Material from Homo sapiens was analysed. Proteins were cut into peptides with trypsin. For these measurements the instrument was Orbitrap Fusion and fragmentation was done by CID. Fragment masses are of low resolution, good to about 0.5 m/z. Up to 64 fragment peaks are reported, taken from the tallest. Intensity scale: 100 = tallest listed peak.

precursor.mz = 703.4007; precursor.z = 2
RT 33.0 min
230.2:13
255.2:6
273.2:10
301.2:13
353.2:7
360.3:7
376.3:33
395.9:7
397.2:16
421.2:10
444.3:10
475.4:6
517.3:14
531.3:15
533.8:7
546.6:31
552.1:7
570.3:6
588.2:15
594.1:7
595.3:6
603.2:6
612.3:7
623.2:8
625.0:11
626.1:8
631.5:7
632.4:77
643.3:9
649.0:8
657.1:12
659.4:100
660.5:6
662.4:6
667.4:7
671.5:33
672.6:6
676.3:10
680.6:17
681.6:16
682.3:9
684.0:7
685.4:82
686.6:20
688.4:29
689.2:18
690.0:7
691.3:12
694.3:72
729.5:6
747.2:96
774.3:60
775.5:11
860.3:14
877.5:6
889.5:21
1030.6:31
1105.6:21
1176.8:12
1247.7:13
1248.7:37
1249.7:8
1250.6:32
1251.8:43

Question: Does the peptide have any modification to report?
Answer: Yes, this peptide has a TMT 6/10/11-plex tag on the N-terminus, acetylation on K7 and a TMT 6/10/11-plex tag on K8.

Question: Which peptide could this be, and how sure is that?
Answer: [TMT6plex]-ASEDDIK[Acetyl]K[TMT6plex] (0.99)

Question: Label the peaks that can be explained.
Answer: y1 376.3 | y2 546.6 | y3 659.4 | y4 774.3 | y5 889.5 | y7 1105.6 | b1 301.2 | b3 517.3 | b4 632.4 | b5 747.2 | b6 860.3 | b7 1030.6 | a1 273.2 | a2 360.3 | precursor-18(2+) 694.3 | y3 isotope 660.5 | y4 isotope 775.5

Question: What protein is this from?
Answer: Cyclic AMP-dependent transcription factor ATF-2 (ATF2, P15336), residues 99 to 106.

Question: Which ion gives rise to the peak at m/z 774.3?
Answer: Assignment for m/z 774.3: y4, i.e. the last 4 residues (DIKK), charge 1+.